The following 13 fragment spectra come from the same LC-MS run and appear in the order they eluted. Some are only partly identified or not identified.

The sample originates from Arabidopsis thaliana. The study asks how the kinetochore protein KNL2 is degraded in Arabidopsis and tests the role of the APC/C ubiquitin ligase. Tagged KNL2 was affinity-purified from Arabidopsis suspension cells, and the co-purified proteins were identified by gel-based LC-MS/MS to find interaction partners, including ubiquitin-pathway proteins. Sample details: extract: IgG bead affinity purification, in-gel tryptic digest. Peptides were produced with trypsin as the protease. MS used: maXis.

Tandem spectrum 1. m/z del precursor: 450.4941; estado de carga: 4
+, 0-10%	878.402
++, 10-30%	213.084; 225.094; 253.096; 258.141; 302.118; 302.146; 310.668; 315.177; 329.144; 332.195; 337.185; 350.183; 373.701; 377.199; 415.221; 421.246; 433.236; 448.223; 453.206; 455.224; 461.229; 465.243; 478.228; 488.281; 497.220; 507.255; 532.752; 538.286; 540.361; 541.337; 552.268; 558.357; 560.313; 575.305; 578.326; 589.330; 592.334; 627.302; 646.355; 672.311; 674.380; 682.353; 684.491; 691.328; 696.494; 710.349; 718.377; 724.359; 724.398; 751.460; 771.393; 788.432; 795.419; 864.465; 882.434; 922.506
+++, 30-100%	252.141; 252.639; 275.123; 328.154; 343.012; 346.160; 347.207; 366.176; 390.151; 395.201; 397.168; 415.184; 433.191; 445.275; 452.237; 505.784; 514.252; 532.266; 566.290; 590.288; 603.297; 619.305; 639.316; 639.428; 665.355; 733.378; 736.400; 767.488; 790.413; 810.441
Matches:
- AHHSVASVSLDHLVAQK, 0.99
Elemental formula: C78H127N25O24; Calculated mass: 1797.9486 Da; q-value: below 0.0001; Precursor neutral mass: 1797.947 Da
Fragment assignments:
258.141 y2-NH3
328.154 b3-H2O
346.160 b3
366.176 int. LDH
395.201 b8^2+
415.184 b4-H2O
433.191 b4
445.275 y4
452.237 b13^3+
453.206 int. SLDH
465.243 int. DHLV
505.784 y9^2+
514.252 b5-H2O
532.266 b5
541.337 y5-NH3
558.357 y5
575.305 a6
603.297 b6
672.311 b7-H2O
718.377 b14-H2O^2+
771.393 b8-H2O
810.441 y7
864.465 y16^2+

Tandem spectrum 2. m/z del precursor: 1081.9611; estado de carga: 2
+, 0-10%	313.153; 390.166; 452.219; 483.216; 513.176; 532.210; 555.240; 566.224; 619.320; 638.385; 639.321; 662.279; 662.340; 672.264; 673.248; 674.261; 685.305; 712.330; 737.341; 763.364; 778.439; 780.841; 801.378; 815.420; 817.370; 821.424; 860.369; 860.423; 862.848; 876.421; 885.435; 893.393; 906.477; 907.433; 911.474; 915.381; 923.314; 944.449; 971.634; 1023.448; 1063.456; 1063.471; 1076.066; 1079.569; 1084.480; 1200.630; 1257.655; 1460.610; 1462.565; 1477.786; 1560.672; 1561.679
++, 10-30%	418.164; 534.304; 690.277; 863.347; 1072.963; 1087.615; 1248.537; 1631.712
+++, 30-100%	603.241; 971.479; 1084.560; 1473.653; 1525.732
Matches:
- [Acetyl]-VM[Oxidation]GGEASM[Oxidation]ELDQC[Carbamidomethyl]FQKMK, 0.85
Elemental formula: C88H143N23O32S4; Calculated mass: 2161.9152 Da; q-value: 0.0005; Source protein: F-box protein SKP2A (SKP2A, Q9LPL4); Protein positions: 2-19; Precursor neutral mass: 2161.908 Da
Fragment assignments:
390.166 int. M[Oxidation]EL
532.210 b5
534.304 y4
603.241 b6
662.279 a7
672.264 b7-H2O
690.277 b7
737.341 y11^2+
780.841 y12^2+
1072.963 prec-H2O^2+
1084.480 y8
1473.653 y11
1560.672 y12
1631.712 y13

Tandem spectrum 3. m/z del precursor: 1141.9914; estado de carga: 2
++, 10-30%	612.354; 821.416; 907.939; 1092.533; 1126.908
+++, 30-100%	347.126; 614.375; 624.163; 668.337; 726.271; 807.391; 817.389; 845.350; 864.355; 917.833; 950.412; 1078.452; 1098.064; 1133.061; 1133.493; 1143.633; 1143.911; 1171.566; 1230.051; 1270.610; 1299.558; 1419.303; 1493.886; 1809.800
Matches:
- KDDDHDDELEYSPFMGIEK, 0.60
Precursor neutral mass: 2281.968 Da
Fragment assignments:
726.271 b6
821.416 y7
1133.493 prec-NH3^2+
1809.800 y15

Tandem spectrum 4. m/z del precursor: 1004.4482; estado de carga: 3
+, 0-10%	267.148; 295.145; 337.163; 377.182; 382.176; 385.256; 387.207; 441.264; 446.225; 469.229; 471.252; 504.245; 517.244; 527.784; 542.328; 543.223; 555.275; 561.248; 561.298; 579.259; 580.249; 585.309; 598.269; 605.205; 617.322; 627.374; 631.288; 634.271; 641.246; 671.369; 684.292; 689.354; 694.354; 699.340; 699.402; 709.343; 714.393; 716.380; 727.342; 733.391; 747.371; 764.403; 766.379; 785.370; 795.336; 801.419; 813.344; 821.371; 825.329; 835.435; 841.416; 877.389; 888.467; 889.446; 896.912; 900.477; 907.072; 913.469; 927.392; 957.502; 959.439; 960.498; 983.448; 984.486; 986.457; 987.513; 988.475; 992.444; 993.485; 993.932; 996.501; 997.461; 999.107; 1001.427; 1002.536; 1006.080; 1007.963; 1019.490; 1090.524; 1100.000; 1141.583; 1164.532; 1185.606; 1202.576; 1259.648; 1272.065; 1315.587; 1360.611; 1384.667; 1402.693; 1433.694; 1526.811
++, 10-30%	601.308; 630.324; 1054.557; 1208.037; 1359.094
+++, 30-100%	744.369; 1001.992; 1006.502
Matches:
- FFSSQSENDMISLDEYVENM[Oxidation]KPEQK, 0.80
- FFSSQSENDM[Oxidation]ISLDEYVENMKPEQK, 0.10
Precursor neutral mass: 3010.323 Da
Fragment assignments, taking the likeliest candidate:
267.148 a2
295.145 b2
382.176 b3
579.259 b5-H2O
580.249 b5-NH3
684.292 b6
795.336 b7-H2O
813.344 b7
877.389 y22^3+
927.392 b8
1019.490 y8
1054.557 y9-CH4SO
1100.000 y18^2+
1164.532 y19^2+
1208.037 y20^2+
1272.065 y21^2+
1315.587 y22^2+
1359.094 y23^2+

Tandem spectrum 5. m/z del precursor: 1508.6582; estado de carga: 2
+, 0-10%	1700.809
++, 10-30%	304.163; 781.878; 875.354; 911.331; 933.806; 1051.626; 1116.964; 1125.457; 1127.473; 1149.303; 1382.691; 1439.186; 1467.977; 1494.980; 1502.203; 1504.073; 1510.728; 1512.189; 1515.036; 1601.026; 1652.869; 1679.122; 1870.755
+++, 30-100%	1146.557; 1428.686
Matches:
- EDGSTEYEEYIDYLYPEESQTTNLK, 0.60
Precursor neutral mass: 3015.302 Da
Fragment assignments:
911.331 b8
1146.557 y10
1700.809 y14
1870.755 b15

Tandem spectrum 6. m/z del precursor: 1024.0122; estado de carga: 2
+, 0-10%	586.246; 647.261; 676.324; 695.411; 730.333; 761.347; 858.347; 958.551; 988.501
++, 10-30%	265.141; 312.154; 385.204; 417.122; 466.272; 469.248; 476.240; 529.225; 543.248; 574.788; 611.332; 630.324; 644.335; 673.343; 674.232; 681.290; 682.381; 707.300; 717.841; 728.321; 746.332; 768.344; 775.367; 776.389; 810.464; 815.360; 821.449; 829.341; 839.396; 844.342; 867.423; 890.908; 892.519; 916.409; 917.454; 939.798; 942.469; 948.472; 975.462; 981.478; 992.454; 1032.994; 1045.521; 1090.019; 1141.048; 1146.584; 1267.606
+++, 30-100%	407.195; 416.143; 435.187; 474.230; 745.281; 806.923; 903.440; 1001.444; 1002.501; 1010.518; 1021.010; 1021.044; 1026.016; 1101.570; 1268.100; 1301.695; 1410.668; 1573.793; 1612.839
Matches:
- GVDYPDVSLVVQMGLPSDR, 0.99
Elemental formula: C89H143N23O30S; Calculated mass: 2046.0092 Da; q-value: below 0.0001; Precursor neutral mass: 2046.010 Da
Fragment assignments:
312.154 int. PDV
407.195 a4
435.187 b4
474.230 y4
644.335 y6
647.261 b6
728.321 b7-H2O
746.332 b7
775.367 y7
806.923 y15^2+
815.360 b8-H2O
903.440 y8
1002.501 y9
1045.521 b10
1101.570 y10
1301.695 y12
1573.793 b15
1612.839 y15

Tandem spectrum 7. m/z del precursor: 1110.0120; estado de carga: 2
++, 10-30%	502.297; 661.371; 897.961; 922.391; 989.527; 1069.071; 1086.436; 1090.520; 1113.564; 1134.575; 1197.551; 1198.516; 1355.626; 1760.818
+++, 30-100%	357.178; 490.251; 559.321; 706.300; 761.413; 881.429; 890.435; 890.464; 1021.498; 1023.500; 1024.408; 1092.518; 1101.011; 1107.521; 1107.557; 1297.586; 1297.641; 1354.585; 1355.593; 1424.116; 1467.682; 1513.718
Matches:
- ADGLSDFDTYIMETTGQNLK, 0.90
Elemental formula: C95H147N23O36S; Calculated mass: 2218.0100 Da; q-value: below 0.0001; Precursor neutral mass: 2218.009 Da
Fragment assignments:
357.178 b4
502.297 y4
559.321 y5
706.300 b7
761.413 y7
890.464 y8
922.391 b9
1021.498 y9
1101.011 prec-H2O^2+
1134.575 y10
1198.516 b11
1297.641 y11
1513.718 y13

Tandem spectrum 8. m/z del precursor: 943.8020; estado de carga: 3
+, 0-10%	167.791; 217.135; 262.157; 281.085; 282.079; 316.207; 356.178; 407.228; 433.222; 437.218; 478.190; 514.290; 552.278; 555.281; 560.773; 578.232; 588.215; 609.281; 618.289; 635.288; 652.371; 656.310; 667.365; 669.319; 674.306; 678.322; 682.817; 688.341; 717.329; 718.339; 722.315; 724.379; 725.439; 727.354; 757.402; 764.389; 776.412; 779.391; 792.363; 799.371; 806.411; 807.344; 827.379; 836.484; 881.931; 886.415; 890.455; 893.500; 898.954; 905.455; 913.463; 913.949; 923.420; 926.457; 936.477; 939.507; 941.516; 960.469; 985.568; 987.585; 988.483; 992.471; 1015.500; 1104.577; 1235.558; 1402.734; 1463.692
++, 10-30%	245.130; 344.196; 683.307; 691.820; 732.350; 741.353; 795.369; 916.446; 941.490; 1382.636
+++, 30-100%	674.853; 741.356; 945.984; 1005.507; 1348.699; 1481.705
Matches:
- RFESSQGINTDFVPFVPLPSDMFAK, 0.90
Elemental formula: C130H193N31O38S; Calculated mass: 2828.3844 Da; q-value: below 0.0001; Precursor neutral mass: 2828.384 Da
Fragment assignments:
217.135 int. PF-CO
245.130 int. PF
344.196 int. FVP
433.222 b3
560.773 b10^2+
578.232 int. PSDMF
609.281 b11-H2O^2+
618.289 b11^2+
674.853 y12^2+
682.817 b12-H2O^2+
683.307 b12-NH3^2+
691.820 b12^2+
717.329 b6-H2O
732.350 b13-H2O^2+
741.356 b13^2+
792.363 b7
795.369 y7
905.455 b8
988.483 y9-NH3
1005.507 y9
1104.577 y10
1235.558 b11
1348.699 y12
1382.636 b12
1463.692 b13-H2O
1481.705 b13

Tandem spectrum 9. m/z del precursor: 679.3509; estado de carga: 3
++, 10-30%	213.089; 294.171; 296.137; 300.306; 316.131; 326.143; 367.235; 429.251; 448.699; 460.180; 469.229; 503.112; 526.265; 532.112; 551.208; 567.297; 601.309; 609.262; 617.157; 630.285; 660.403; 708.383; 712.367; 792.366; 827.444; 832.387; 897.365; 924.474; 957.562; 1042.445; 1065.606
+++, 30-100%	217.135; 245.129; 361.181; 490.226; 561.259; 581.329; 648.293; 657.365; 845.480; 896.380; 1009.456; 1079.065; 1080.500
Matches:
- MLADILSVLALTM[Oxidation]SAEGER, 0.99
Elemental formula: C86H150N22O30S2; Calculated mass: 2035.0330 Da; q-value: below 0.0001; Precursor neutral mass: 2035.031 Da
Fragment assignments:
217.135 a2
245.129 b2
361.181 y3
448.699 y8^2+
490.226 y4
526.265 b5-H2O
561.259 y5
630.285 y6-H2O
648.293 y6
657.365 b6
896.380 y8
1009.456 y9
1080.500 y10

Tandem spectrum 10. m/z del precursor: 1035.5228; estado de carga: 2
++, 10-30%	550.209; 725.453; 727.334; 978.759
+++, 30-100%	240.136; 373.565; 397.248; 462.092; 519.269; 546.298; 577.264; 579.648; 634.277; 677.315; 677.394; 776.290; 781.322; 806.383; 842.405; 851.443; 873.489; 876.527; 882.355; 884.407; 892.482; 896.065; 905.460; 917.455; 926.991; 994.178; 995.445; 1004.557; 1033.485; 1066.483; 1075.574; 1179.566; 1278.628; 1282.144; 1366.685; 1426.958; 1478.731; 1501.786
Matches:
- YLSDILSVLALTM[Oxidation]SADGER, 0.90
Elemental formula: C89H148N22O32S; Calculated mass: 2069.0351 Da; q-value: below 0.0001; Source protein: 26S proteasome non-ATPase regulatory subunit 2 homolog A (RPN1A, Q9SIV2); Protein positions: 115-133; Precursor neutral mass: 2069.031 Da
Fragment assignments:
634.277 y6
781.322 y7
882.355 y8
995.445 y9
1004.557 b9
1066.483 y10
1179.566 y11
1278.628 y12
1478.731 y14

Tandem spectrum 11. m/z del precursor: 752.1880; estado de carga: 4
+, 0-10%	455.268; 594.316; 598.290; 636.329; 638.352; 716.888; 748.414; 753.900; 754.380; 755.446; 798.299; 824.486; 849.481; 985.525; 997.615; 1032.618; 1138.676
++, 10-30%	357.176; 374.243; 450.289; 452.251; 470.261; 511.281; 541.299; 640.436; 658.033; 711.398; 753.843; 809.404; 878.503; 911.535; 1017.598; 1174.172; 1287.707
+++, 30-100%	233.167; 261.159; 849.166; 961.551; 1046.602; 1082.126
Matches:
- FLLSPTALAGIVTLLHAC[Carbamidomethyl]LDMKPIILGK, 0.90
Elemental formula: C140H237N33O35S2; Calculated mass: 3004.7221 Da; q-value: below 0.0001; Source protein: 26S proteasome non-ATPase regulatory subunit 2 homolog A (RPN1A, Q9SIV2); Protein positions: 768-795; Precursor neutral mass: 3004.723 Da
Fragment assignments:
233.167 a2
261.159 b2
357.176 int. SPTA
374.243 b3
450.289 y8^2+
640.436 y6
748.414 y13^2+
824.486 b16^2+
849.166 y24^3+
961.551 y17^2+
1046.602 y19^2+
1082.126 y20^2+
1138.676 y21^2+
1174.172 y22^2+
1287.707 y11

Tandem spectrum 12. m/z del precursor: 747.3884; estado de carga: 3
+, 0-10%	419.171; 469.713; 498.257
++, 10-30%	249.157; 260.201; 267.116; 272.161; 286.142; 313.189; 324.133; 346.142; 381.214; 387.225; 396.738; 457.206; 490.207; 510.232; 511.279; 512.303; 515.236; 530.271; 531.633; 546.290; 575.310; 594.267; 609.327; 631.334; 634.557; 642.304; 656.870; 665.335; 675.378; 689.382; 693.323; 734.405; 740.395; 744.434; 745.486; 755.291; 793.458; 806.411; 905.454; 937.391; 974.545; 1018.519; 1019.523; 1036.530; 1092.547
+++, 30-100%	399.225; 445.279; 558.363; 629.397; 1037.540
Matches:
- GIEVLYMVDAIDEYAIGQLK, 0.99
Elemental formula: C102H162N22O32S; Calculated mass: 2239.1446 Da; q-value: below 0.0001; Precursor neutral mass: 2239.143 Da
Fragment assignments:
260.201 y2
272.161 a3
286.142 int. VDA
346.142 int. MVD
381.214 b4-H2O
396.738 y7^2+
399.225 b4
445.279 y4
512.303 b5
558.363 y5
575.310 y10^2+
629.397 y6
675.378 b6
806.411 b7
1018.519 y9-H2O
1019.523 y9-NH3
1036.530 y9

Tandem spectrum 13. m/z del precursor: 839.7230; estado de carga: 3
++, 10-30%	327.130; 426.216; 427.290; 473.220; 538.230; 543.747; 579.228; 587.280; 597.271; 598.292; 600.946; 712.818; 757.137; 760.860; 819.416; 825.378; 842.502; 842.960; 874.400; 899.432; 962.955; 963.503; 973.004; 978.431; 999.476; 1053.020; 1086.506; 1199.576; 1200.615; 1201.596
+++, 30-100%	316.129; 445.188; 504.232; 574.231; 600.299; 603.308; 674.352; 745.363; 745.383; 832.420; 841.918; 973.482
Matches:
- [Gln->pyro-Glu]-QFWEFDPNLGTPEDLAAVEEAR, 0.90
Elemental formula: C114H161N27O38; Calculated mass: 2516.1496 Da; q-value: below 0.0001; Precursor neutral mass: 2516.147 Da
Fragment assignments:
316.129 int. WE
327.130 int. DPN
445.188 b3
504.232 y4
574.231 b4
600.299 y11^2+
603.308 y5
674.352 y6
745.383 y7
832.420 y16-H2O^2+
973.482 y9
1199.576 y11